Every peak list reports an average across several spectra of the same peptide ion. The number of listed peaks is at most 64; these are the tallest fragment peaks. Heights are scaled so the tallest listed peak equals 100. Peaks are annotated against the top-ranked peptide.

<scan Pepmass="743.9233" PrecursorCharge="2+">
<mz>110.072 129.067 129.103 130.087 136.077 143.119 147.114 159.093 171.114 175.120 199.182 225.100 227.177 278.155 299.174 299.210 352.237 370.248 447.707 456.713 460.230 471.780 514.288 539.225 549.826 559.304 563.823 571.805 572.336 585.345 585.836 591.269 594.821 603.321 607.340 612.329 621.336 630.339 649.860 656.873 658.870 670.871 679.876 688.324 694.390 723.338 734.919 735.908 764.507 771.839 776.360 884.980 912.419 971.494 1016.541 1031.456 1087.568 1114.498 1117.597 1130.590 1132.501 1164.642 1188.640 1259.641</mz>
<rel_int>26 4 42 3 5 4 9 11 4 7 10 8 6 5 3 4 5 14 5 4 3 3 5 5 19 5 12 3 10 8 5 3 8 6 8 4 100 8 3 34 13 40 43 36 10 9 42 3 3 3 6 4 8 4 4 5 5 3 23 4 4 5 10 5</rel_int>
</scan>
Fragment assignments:
internal AG: 129.07
y1-H2O: 129.10
y1-NH3: 130.09
a2: 143.12
y1: 147.11
b2: 171.11
b3: 299.21
b4-H2O: 352.24
b4: 370.25
y11^2: 559.30
y12^2: 594.82
b13-H2O^2: 612.33
b13^2: 621.34
y13-H2O^2: 649.86
y13^2: 658.87
b14^2: 670.87
y14^2: 694.39
y7: 723.34
precursor-H2O^2: 734.92
b8: 764.51
y11: 1117.60
y12: 1188.64
Hits:
#1 VAKAPVVVPAGVDVK with a potassium ion in place of a proton (+37.956 Da) (unlocalised), probability 0.99

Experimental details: The sample comes from Escherichia coli. The technique used to fragment the peptides was HCD.